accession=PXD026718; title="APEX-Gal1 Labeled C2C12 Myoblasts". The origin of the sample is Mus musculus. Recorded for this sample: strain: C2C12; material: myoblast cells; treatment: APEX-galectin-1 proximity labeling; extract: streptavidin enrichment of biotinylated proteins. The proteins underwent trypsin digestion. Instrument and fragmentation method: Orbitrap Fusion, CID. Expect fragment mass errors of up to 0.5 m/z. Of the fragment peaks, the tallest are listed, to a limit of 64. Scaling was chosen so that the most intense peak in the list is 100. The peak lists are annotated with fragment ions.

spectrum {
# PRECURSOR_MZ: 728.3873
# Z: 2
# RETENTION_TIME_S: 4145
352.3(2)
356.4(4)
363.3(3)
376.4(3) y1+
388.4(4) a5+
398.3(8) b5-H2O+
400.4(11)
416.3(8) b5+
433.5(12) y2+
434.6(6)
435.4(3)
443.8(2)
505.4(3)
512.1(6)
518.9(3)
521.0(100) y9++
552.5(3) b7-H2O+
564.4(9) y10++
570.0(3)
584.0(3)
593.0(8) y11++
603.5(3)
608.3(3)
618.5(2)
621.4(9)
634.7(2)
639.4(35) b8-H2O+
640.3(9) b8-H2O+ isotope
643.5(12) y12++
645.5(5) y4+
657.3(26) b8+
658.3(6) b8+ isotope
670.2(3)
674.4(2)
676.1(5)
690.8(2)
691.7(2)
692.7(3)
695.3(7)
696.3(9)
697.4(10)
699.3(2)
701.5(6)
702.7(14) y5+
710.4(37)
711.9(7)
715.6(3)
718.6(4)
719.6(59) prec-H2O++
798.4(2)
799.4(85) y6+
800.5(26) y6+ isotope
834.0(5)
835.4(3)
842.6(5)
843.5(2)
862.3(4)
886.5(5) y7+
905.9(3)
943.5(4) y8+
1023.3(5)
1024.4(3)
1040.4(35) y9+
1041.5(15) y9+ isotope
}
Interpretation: GLTGSPGSPGPDGK[+229.1629]
Confidence: secure, 99%
PTMs: a TMT 6/10/11-plex tag on K14; Molecular formula: C59[13C]4H103N16[15N]O22; Error: +2.2 ppm; Protein match: Collagen alpha-1(I) chain (Col1a1, P11087); Position in protein: 528-541; Measured neutral mass: 1454.760 Da; Order not fixed by the main ion series: G1-L2, P11-D12